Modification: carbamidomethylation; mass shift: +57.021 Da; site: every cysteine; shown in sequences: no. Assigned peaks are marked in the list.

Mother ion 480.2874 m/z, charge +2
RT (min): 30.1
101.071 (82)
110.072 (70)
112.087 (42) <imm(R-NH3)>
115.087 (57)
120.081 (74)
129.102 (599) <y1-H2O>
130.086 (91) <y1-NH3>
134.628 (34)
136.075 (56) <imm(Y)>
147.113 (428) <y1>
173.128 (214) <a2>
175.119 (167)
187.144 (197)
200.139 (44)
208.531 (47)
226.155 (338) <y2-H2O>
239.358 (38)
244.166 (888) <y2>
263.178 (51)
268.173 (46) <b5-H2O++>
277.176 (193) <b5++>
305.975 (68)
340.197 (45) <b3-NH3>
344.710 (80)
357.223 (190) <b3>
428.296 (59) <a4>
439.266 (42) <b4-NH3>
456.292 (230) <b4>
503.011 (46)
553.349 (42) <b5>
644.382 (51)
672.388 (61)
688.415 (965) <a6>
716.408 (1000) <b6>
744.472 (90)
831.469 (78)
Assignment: TVRVPYPK (99%)
Modified residues: none | Chemical formula: C45H74N12O11 | Share of listed intensity explained: 80% | Cleavages seen: 5 of 7 | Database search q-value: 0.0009 | Protein: Dipeptidyl peptidase 4 (DPP4, P27487) | Organism: Homo sapiens | Neutral mass: 958.560 Da | Order not shown by the fragments: T1-R3

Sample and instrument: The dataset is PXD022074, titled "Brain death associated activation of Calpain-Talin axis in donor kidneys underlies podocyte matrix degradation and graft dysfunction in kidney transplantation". This one is from Homo sapiens. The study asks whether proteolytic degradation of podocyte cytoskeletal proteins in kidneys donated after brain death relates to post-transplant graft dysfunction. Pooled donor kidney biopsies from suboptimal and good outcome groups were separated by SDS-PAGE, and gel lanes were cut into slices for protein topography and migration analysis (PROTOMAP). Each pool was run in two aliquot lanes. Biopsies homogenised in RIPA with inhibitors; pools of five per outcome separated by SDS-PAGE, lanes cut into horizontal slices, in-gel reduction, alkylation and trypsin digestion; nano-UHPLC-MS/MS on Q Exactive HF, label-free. Sample details: run type: fraction series; material: kidney cortex biopsy, pooled; fraction: gel slice 05. Digest: trypsin. The mass spectrometer was Q Exactive HF.